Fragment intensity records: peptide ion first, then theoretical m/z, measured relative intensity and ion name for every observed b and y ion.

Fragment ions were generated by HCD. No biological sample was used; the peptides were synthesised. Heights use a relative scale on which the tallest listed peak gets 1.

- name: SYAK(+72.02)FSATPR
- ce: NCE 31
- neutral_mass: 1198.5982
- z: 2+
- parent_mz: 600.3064
# m/z (Th)	abundance	annotation
175.119	0.277	y1
251.103	0.454	b2
266.148	0.005	y5²⁺
322.140	0.153	b3
339.682	0.001	y6²⁺
373.219	0.166	y3
439.740	0.072	y7²⁺
444.257	0.133	y4
475.259	0.025	y8²⁺
522.256	0.069	b4
531.289	0.512	y5
556.790	0.002	y9²⁺
669.324	0.018	b5
678.357	1.000	y6
756.356	0.005	b6
827.393	0.003	b7
878.473	0.387	y7
949.510	0.478	y8
1025.494	0.016	b9
$$$$

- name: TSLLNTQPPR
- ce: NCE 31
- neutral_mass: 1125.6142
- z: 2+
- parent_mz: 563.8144
# m/z (Th)	abundance	annotation
175.119	0.611	y1
189.087	0.327	b2
272.172	0.080	y2
302.171	0.350	b3
356.690	0.007	y6²⁺
369.224	0.730	y3
415.255	0.046	b4
469.775	0.002	y8²⁺
497.283	0.180	y4
598.331	0.248	y5
630.346	0.027	b6
712.374	1.000	y6
825.458	0.558	y7
855.457	0.012	b8
938.542	0.207	y8
952.510	0.002	b9
1025.574	0.045	y9
$$$$

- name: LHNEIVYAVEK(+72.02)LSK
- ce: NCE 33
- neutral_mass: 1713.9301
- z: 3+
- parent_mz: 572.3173
# m/z (Th)	abundance	annotation
147.113	0.884	y1
234.145	0.314	y2
251.150	0.455	b2
304.164	0.160	b5²⁺
347.229	0.318	y3
494.236	0.833	b4
547.345	0.372	y4
607.320	1.000	b5
676.388	0.708	y5
706.388	0.720	b6
741.404	0.190	b12²⁺
775.456	0.876	y6
846.493	0.842	y7
869.452	0.203	b7
940.489	0.189	b8
1009.556	0.534	y8
$$$$

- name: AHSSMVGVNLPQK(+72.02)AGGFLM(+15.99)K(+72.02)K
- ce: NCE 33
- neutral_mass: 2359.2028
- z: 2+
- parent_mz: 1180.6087
# m/z (Th)	abundance	annotation
209.103	0.930	b2
296.135	0.332	b3
347.229	0.322	y2
383.167	0.230	b4
494.264	0.266	y3
514.208	0.500	b5
607.348	0.126	y4
613.276	0.630	b6
670.298	0.483	b7
769.366	0.542	b8
811.438	0.089	y6
868.460	0.423	y7
883.409	0.413	b9
939.497	0.245	y8
996.493	0.842	b10
1139.613	0.212	y9
1364.724	1.000	y11
1477.808	0.181	y12
1492.758	0.139	b14
1591.851	0.106	y13
1747.941	0.154	y15
$$$$

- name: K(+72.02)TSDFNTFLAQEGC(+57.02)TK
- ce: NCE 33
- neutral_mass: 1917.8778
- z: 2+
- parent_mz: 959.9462
# m/z (Th)	abundance	annotation
147.113	0.582	y1
248.160	0.633	y2
302.171	1.000	b2
389.203	0.349	b3
465.213	0.456	y4
504.230	0.639	b4
651.298	0.235	b5
$$$$

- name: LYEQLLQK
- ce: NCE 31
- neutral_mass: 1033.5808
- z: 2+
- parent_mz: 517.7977
# m/z (Th)	abundance	annotation
147.113	0.217	y1
275.171	0.244	y2
277.155	0.338	b2
315.203	0.006	y5²⁺
388.255	0.234	y3
406.197	0.047	b3
461.256	0.033	y7²⁺
501.340	0.184	y4
534.256	0.090	b4
629.398	0.256	y5
647.340	0.064	b5
758.441	1.000	y6
888.483	0.007	b7
921.504	0.286	y7
$$$$

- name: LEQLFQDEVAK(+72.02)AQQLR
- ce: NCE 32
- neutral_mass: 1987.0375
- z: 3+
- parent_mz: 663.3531
# m/z (Th)	abundance	annotation
175.119	1.000	y1
243.134	0.472	b2
272.664	0.090	y4²⁺
288.203	0.247	y2
371.193	0.597	b3
408.240	0.170	y6²⁺
416.262	0.143	y3
443.759	0.093	y7²⁺
484.277	0.125	b4
544.320	0.309	y4
557.814	0.009	y9²⁺
615.357	0.896	y5
631.345	0.220	b5
815.473	0.584	y6
886.510	0.553	y7
907.470	0.017	b15²⁺
985.579	0.079	y8
1003.473	0.193	b8
1102.542	0.071	b9
1173.579	0.006	b10
1229.648	0.038	y10
$$$$

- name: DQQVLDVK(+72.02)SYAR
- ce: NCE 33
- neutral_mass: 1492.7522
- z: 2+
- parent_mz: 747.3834
# m/z (Th)	abundance	annotation
175.119	0.135	y1
244.093	0.465	b2
246.156	0.056	y2
372.151	0.490	b3
409.219	0.046	y3
471.220	0.153	b4
496.251	0.205	y4
561.811	0.022	y9²⁺
584.304	0.018	b5
696.367	0.285	y5
699.331	0.016	b6
795.436	0.365	y6
910.463	0.618	y7
1023.547	1.000	y8
1122.615	0.479	y9
1250.674	0.214	y10
$$$$

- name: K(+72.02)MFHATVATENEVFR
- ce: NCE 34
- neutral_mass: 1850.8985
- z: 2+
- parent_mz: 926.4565
# m/z (Th)	abundance	annotation
175.119	0.207	y1
322.187	0.053	y2
332.164	0.233	b2
421.256	0.088	y3
479.232	0.266	b3
550.298	0.017	y4
616.291	0.198	b4
664.341	0.111	y5
687.328	0.299	b5
687.344	0.299	y12²⁺
716.332	0.014	b12²⁺
760.878	0.030	y13²⁺
788.376	0.112	b6
793.384	0.065	y6
826.398	0.020	y14²⁺
887.444	0.079	b7
894.432	0.192	y7
958.482	0.049	b8
965.469	0.557	y8
1059.529	0.016	b9
1064.537	0.317	y9
1165.585	0.890	y10
1236.622	1.000	y11
1373.681	0.326	y12
1431.657	0.030	b12
1520.749	0.148	y13
1677.794	0.017	b14
$$$$